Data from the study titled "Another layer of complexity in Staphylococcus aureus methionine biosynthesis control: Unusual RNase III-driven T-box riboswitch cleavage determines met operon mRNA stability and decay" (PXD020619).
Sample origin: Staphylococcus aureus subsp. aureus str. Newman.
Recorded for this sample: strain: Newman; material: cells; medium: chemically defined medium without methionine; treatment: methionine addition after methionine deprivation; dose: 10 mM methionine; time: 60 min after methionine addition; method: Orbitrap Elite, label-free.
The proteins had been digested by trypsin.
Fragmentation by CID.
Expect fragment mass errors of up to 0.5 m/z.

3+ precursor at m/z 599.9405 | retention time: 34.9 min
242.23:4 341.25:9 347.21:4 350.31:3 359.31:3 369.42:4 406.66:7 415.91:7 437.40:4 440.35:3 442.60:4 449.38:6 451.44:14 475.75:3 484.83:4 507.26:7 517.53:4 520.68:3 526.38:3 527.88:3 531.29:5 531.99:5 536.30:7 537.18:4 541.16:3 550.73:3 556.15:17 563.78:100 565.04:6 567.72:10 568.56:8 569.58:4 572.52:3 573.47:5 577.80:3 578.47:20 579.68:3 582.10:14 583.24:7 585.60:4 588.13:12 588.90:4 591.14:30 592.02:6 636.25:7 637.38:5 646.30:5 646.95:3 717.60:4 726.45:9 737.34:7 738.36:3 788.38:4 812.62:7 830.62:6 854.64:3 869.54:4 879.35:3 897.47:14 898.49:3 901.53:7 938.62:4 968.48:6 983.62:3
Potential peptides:
1. M(ox)RVNVTLAC(cam)TEC(cam)GDR, firm
PTMs: oxidation on M1, carbamidomethylation on C9 and carbamidomethylation on C12; Formula: C69H120N24O26S3; Precursor error: +1.6 ppm; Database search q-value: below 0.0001; Observed mass: 1796.800 Da
Peak annotations: 347.21 is y3, 451.44 is b8 2+, 484.83 is y8 2+, 507.26 is y4, 531.29 is b9 2+, 582.10 is b10 2+, 636.25 is y5, 726.45 is b12 2+, 737.34 is y6, 738.36 is y6 isotope, 830.62 is b7, 897.47 is y7, 898.49 is y7 isotope, 901.53 is b8, 968.48 is y8